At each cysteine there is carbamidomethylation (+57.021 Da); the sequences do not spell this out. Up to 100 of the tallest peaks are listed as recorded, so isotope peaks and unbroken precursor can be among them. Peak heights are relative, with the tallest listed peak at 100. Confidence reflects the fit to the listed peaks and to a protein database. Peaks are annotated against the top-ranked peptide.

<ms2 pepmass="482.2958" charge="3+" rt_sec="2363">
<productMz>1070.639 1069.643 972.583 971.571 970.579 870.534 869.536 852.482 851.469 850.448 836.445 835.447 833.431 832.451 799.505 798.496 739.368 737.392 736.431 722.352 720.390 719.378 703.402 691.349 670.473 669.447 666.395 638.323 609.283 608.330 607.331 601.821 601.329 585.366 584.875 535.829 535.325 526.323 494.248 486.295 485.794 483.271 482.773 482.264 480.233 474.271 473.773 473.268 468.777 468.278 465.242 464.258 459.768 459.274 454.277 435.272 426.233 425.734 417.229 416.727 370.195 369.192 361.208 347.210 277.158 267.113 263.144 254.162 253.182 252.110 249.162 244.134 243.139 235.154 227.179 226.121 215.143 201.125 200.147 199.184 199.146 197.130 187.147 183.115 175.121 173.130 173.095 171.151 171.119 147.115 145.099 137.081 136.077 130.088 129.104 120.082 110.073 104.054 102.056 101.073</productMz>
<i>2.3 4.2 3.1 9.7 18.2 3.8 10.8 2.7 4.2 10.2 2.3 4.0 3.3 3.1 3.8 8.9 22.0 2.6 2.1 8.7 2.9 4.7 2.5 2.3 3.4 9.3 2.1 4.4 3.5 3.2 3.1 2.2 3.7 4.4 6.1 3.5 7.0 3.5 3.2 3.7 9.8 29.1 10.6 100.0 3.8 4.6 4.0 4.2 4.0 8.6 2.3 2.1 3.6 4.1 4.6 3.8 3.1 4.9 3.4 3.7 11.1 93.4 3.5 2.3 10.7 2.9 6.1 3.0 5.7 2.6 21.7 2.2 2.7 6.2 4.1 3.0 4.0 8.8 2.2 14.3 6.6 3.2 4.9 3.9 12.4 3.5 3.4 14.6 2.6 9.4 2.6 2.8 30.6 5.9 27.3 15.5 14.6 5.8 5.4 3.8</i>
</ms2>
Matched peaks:
- imm. E, 102.056
- y_1-H2O+, 129.104
- y_1-NH3+, 130.088
- imm. Y, 136.077
- imm. Y isotope, 137.081
- y_1+, 147.115
- a_2+, 249.162
- b_2+, 277.158
- y_8++, 435.272
- y_9++, 485.794
- y_9++ isotope, 486.295
- y_10-H2O++, 526.323
- y_10++, 535.325
- y_10++ isotope, 535.829
- y_11++, 584.875
- y_12++, 666.395
- y_6+, 669.447
- y_7+, 798.496
- y_7+ isotope, 799.505
- b_8+, 833.431
- y_8+, 869.536
- y_8+ isotope, 870.534
- y_9+, 970.579
- y_10+, 1069.643
- y_10+ isotope, 1070.639
Top hit: IYVVTAEGLRPVK
Confidence in the match: 99%
Modifications: none
Calculated mass: 1443.8449 Da
Mass error: +14.3 ppm
Bonds covered: 9 of 12
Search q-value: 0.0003
From protein: DNA damage-binding protein 1 (DDB1, Q16531)
Location: 41-53
Species: Homo sapiens

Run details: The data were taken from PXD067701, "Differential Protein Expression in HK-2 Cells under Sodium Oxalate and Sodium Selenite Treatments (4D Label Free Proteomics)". The analysed material came from Homo sapiens. Proteins were subjected to digestion with trypsin. Data were collected with HCD fragmentation on Q Exactive.